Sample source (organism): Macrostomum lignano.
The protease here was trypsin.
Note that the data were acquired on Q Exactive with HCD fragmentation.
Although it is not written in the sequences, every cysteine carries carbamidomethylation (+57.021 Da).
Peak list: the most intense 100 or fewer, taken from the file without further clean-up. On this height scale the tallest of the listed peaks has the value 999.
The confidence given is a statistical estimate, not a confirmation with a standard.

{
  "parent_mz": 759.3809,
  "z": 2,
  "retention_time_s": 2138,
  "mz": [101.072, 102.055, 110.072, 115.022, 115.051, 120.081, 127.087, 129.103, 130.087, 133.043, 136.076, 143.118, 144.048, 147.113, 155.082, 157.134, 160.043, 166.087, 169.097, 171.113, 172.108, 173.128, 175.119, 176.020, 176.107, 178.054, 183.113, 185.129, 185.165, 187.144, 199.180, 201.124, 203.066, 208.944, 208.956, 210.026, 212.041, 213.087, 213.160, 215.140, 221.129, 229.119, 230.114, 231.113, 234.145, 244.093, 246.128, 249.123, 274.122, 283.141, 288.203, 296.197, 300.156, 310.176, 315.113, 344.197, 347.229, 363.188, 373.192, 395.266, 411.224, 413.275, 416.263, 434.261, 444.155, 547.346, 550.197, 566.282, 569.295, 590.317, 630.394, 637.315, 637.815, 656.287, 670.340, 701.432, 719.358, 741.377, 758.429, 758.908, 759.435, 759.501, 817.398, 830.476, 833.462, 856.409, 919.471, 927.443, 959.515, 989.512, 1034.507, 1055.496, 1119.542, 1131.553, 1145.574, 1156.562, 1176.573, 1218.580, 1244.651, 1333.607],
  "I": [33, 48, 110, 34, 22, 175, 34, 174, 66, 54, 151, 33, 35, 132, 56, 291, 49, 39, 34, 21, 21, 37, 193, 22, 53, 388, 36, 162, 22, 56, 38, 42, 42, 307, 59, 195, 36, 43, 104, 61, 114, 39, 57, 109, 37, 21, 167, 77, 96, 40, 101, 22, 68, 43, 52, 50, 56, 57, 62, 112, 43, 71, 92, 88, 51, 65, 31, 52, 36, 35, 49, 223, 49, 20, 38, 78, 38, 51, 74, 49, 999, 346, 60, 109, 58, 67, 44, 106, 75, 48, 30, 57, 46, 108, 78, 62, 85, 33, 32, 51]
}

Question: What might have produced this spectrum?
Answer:
* FTLTQAN(+0.98)ATSATYK [0.99]

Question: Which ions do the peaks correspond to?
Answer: Imm-F = 120.081 | y_1-H2O = 129.103 | Imm-Y = 136.076 | y_1 = 147.113 | a_2 = 221.129 | b_2-H2O = 231.113 | y_9 = 927.443 | b_2 = 249.123 | y_8 = 856.409 | y_1-NH3 = 130.087 | y_10 = 1055.496 | y_7 = 741.377 | b_3-H2O = 344.197 | y_2 = 310.176 | y_3 = 411.224 | y_6 = 670.340 | y_5 = 569.295 | Imm-Q = 101.072

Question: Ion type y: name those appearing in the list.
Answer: y1, y2, y3, y5, y6, y7, y8, y9 and y10.

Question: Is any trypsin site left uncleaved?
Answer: Zero.

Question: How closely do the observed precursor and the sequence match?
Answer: Calculated m/z 759.3777 implies an error of +4.2 ppm.